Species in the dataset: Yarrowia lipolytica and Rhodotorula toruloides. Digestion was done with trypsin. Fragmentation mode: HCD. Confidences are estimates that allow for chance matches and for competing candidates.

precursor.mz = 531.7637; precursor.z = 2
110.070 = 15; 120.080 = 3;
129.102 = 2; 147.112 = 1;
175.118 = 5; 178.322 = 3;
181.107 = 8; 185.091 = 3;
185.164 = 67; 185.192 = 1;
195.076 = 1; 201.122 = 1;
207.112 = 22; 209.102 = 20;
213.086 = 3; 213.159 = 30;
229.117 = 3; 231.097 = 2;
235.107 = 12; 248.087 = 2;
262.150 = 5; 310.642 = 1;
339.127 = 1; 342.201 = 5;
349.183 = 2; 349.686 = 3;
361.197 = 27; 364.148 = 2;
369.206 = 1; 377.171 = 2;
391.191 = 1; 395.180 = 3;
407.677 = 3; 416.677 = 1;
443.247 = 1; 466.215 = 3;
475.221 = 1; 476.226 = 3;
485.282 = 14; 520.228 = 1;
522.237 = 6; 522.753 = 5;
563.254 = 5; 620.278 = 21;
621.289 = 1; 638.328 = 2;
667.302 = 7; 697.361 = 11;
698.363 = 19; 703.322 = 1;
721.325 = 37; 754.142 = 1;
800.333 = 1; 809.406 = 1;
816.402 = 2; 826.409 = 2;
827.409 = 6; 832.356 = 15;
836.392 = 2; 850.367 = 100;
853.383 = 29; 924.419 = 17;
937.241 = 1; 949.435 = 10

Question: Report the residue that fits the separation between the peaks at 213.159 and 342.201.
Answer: The step is 129.042; glutamate (E) has residue mass 129.043 and matches it.

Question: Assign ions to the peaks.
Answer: y1 +R = 175.118; y2 +W = 361.197; y3 +D = 476.226; y4 +S = 563.254; y5 +G = 620.278; y5 2+ = 310.642; y6 +T = 721.325; y7 +E = 850.367; y8 +V = 949.435; y8 2+ = 475.221; b2 +LV = 213.159; b3 +E = 342.201; b4 +T = 443.247; y7-H2O = 832.356; y7-H2O 2+ = 416.677; y8-H2O 2+ = 466.215; a2 = 185.164; prec-H2O 2+ = 522.753; int. VE-CO = 201.122; int. ET-H2O = 213.086; int. VE = 229.117; int. ET = 231.097

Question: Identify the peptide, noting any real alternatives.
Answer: LVETGSDWR
Estimated probability: 0.99

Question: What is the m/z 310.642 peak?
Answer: m/z 310.642 corresponds to y5 2+, i.e. the last 5 residues (GSDWR), charge 2+.

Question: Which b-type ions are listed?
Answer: b2, b3 and b4.

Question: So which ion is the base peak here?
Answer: m/z 850.367 is due to y7, that is, the last 7 residues (ETGSDWR), charge 1+.

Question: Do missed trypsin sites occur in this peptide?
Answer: The peptide contains none.